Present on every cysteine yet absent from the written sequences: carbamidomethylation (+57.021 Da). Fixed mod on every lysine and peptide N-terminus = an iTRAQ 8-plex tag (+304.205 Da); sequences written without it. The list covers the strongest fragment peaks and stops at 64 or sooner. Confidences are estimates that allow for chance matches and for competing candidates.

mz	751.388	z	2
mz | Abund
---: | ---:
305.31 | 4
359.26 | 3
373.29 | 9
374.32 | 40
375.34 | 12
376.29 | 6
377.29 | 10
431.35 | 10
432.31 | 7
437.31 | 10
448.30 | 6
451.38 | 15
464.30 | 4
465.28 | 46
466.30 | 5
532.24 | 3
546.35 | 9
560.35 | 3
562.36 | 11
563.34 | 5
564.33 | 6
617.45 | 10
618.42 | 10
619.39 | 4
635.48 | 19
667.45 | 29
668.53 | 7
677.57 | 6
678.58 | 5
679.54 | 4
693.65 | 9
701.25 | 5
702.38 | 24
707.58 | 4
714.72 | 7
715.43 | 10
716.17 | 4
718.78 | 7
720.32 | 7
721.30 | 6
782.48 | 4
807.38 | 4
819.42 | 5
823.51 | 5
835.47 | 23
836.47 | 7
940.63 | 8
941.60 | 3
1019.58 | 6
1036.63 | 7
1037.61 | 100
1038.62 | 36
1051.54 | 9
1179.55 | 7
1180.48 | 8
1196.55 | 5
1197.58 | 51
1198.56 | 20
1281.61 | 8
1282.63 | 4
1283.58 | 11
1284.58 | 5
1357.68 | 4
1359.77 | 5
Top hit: CPGTDSEK
Est. probability: 0.99
Formula: C48[13C]14H104N16[15N]2O22S
Bonds covered: 6 of 7
From protein: Glycylpeptide N-tetradecanoyltransferase (Nmt2, A0A8I5ZLL5)
Residues the ladder does not order: S6-E7
Peak identities: a1 = 437.31, y1 = 451.38, b1 = 465.28, b1 13C = 466.30, b2 = 562.36, b3 = 619.39, y3 = 667.45, y3 13C = 668.53, b4-H2O = 702.38, b4 = 720.32, y4 = 782.48, b5 = 835.47, b5 13C = 836.47, y6 = 940.63, y6 13C = 941.60, y7-H2O = 1019.58, y7 = 1037.61, y7 13C = 1038.62, b7 = 1051.54

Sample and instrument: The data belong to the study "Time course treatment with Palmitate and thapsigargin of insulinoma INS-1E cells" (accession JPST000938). The specimen is from Rattus rattus. The sample: material: INS-1E insulinoma cells; strain: INS-1E. Proteins were subjected to digestion with trypsin. Note that the data were acquired on LTQ Orbitrap Velos with CID fragmentation. Fragment masses are of low resolution, good to about 0.5 m/z.